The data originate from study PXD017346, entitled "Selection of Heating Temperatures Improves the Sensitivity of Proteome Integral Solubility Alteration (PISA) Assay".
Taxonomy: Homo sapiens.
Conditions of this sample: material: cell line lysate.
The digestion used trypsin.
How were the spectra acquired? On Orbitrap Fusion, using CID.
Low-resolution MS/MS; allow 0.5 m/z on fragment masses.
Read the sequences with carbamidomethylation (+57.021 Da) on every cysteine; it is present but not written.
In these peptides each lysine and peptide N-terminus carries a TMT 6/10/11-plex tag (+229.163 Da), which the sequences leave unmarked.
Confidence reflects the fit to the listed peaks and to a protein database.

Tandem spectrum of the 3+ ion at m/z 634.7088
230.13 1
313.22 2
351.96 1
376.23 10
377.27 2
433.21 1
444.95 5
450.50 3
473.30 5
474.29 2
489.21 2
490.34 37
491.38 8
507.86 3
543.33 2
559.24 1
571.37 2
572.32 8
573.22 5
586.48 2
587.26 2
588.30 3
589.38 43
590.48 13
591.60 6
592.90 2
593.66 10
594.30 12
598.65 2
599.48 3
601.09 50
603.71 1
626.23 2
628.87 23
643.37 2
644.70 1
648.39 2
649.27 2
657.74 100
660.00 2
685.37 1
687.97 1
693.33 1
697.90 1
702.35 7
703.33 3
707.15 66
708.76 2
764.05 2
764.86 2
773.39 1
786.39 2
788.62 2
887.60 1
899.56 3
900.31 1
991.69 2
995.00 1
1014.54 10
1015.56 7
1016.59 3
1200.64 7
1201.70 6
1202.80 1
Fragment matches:
m/z 376.23: y1 +K
m/z 490.34: y2 +N
m/z 589.38: y3 +V
m/z 702.35: y4 +I
m/z 444.95: y5^2 +W
m/z 543.33: b3 +SIL
m/z 786.39: b5 +DQ
m/z 899.56: b6 +L
m/z 450.50: b6^2
m/z 1014.54: b7 +D
m/z 507.86: b7^2
m/z 1200.64: b8 +W
m/z 601.09: b8^2
m/z 657.74: b9^2 +I
m/z 707.15: b10^2 +V
m/z 473.30: y2-NH3
m/z 571.37: y3-H2O
m/z 572.32: y3-NH3
m/z 628.87: precursor-H2O^3
m/z 377.27: y1+i
m/z 474.29: y2-NH3+i
m/z 491.38: y2+i
m/z 590.48: y3+i
m/z 703.33: y4+i
m/z 1015.56: b7+i
m/z 1201.70: b8+i
Best hit: SILDQLDWIVNK, 0.99
Modified residues: only the fixed ones
Theoretical neutral mass: 1901.1028 Da
Protein match: Origin recognition complex subunit 2 (ORC2, Q13416)
Organism: Homo sapiens